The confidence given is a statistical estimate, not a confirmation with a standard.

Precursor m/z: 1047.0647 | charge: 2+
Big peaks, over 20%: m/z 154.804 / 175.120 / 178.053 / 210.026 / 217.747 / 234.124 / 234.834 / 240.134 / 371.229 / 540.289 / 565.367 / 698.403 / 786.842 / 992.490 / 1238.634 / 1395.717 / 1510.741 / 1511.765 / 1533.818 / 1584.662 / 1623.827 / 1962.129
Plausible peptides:
1. EKLVLDGTQLVELDHIDR | 90%
PTMs: none; Chemical formula: C91H153N25O31; Precursor error: -0.8 ppm; Intensity explained: 50%; Taxon: Leishmania tarentolae; Precursor neutral mass: 2092.115 Da
Fragment assignments: 175.120 is y1 | 240.134 is b2-18 | 371.229 is b3 | 540.289 is y4 | 565.367 is b5-18 | 698.403 is b6 | 1395.717 is y12 | 1510.741 is y13 | 1623.827 is y14

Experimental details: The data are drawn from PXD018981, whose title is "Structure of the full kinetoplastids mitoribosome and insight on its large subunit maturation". The study's record names Leishmania tarentolae and Trypanosoma cruzi cruzi. Protease used: trypsin. MS2 spectra: HCD, acquired on Q Exactive.